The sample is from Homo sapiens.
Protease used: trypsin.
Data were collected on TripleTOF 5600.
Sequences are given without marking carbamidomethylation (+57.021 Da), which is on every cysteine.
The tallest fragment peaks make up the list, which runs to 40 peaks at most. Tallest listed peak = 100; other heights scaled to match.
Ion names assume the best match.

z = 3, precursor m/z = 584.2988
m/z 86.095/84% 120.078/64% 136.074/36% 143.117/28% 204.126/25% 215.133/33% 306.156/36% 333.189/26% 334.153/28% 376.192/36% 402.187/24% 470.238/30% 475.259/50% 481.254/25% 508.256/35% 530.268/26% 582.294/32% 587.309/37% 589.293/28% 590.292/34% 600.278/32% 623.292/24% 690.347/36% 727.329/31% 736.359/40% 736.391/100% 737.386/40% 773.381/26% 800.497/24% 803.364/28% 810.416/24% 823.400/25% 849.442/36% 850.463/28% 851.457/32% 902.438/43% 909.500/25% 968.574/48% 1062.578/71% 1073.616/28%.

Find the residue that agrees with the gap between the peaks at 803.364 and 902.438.
The interval measures 99.074 and matches valine (V), residue mass 99.068.

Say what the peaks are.
376.192 [y3], 475.259 [y4], 849.442 [y7], 1062.578 [y9], 334.153 [b2], 803.364 [b6], 402.187 [b6^2], 902.438 [b7], 508.256 [b8^2], 306.156 [a2], 86.095 [imm. L/I], 120.078 [imm. F]

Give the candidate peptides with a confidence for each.
FWFAHNVLFNVSNR
Probability: 0.99
Not ruled out: none in contention

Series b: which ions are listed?
b2, b6, b7 and b8.

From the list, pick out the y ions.
y3, y4, y7 and y9.

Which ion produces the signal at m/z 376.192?
The signal at m/z 376.192 is annotated y3: the last 3 residues (SNR), charge 1+.

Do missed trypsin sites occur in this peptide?
No, none.